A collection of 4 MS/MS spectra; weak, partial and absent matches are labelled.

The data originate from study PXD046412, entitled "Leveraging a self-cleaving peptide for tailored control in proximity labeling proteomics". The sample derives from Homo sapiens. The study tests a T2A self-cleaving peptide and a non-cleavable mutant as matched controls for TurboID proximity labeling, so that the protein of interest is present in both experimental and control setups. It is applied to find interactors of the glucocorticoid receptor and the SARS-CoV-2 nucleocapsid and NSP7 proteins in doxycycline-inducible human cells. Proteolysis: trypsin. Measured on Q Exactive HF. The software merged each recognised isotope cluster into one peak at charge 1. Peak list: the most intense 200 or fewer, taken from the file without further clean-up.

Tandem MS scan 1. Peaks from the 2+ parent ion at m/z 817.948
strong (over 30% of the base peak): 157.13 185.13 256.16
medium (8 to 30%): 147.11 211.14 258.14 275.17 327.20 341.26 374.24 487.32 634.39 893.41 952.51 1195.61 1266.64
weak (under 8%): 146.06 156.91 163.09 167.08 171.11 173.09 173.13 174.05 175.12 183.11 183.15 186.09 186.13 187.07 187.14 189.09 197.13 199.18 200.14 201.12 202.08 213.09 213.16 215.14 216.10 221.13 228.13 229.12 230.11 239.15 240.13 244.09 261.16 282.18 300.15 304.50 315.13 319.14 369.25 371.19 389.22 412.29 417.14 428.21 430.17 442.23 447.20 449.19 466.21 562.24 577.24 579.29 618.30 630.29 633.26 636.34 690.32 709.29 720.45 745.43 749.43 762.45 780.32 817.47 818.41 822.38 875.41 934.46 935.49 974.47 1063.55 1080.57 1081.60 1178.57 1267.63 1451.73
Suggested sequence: LAALADQW(kyn)QFLVQK
Posterior probability: 90%
Alternatives: n/a
Matched peaks: b3 = 256.16, b2 = 185.13, a2 = 157.13, y2-NH3 = 258.14, y3 = 374.24, y9 = 1195.61, y2 = 275.17, y5 = 634.39, y10 = 1266.64, y4 = 487.32, int AALA = 327.20, y7 = 952.51, a4 = 341.26, y1 = 147.11, int QW(kyn) = 319.14, int ALAD = 371.19, int VQ = 228.13, y8 = 1080.57, y8-NH3 = 1063.55, int QFL = 389.22, int DQ = 244.09, b4 = 369.25, y6 = 762.45, int FL = 261.16, int ADQ = 315.13, int LAD = 300.15, y6-NH3 = 745.43, int VQ-CO = 200.14, y7-NH3 = 935.49, int AD = 187.07, int W(kyn)QFL = 579.29, b2+i = 186.13, y9-NH3 = 1178.57, int W(kyn)QF = 466.21, int DQ-CO = 216.10, int QW(kyn)Q = 447.20, int LADQ = 428.21, int LV = 213.16

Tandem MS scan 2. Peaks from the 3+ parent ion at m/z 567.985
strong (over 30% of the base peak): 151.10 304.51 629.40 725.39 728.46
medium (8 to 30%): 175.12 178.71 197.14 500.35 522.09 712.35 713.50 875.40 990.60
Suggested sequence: SGELDPLYVVEVLLR
Posterior probability: 90%
Alternatives: n/a
Matched peaks: y6 = 728.46, y5 = 629.40, y4 = 500.35, y8 = 990.60, y1 = 175.12, b7 = 712.35, b8 = 875.40

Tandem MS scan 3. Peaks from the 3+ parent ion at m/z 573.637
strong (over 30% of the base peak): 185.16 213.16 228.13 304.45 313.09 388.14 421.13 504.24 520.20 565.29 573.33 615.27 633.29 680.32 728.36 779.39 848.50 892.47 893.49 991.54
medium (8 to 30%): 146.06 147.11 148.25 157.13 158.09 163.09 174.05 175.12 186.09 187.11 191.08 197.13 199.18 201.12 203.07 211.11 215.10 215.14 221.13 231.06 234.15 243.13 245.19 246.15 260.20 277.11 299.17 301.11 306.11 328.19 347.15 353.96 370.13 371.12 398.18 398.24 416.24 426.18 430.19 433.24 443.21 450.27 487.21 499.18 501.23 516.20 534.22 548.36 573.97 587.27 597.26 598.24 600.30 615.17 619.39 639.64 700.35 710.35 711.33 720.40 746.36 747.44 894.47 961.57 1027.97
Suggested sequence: VQSDGQIVLVDDW(kyn)IK
Posterior probability: 90%
Alternatives: n/a
Matched peaks: y6 = 779.39, b6 = 615.27, y7 = 892.47, y5 = 680.32, b7 = 728.36, int DDW(kyn) = 421.13, y4 = 565.29, y8 = 991.54, b2 = 228.13, int QSDG = 388.14, int VDDW(kyn) = 520.20, b5 = 487.21, b7-NH3 = 711.33, int DGQ = 301.11, y1 = 147.11, b6-NH3 = 598.24, y2 = 260.20, int DDW(kyn)I = 534.22, b2-NH3 = 211.11, int LVDD = 443.21, y3 = 450.27, y3-NH3 = 433.24, b7-H2O = 710.35, int GQI = 299.17, b6-H2O = 597.26, int GQIV = 398.24, b4 = 430.19

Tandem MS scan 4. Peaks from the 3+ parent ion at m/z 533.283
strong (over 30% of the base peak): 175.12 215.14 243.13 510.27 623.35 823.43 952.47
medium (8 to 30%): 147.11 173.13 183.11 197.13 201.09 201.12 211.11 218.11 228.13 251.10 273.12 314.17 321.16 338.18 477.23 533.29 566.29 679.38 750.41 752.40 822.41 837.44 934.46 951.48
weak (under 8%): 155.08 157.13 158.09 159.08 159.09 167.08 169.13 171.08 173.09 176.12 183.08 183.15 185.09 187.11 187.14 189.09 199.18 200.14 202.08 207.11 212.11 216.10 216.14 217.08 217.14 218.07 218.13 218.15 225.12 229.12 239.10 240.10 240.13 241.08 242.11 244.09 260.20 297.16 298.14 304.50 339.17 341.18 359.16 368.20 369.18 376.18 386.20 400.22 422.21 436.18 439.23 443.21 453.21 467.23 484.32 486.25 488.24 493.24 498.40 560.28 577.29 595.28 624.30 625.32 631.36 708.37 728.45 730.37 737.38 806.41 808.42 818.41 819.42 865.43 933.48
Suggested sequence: TITIESEGRGSTFAK at M+1
Posterior probability: 45%
Alternatives: LQTTFQEALDLYR (10%); another sequence or form (45%)
The evidence is split between these peptides.
Matched peaks, assuming the first: y8 = 823.43, b2 = 215.14, y9 = 952.47, b11²⁺ = 566.29, y1 = 147.11, y2-NH3 = 201.12, y9-H2O = 934.46, y3²⁺ = 183.11, b2-H2O = 197.13, y8-NH3 = 806.41, y4-NH3²⁺ = 225.12, y2-H2O = 200.14, y2 = 218.15, b2+i = 216.14, a2 = 187.14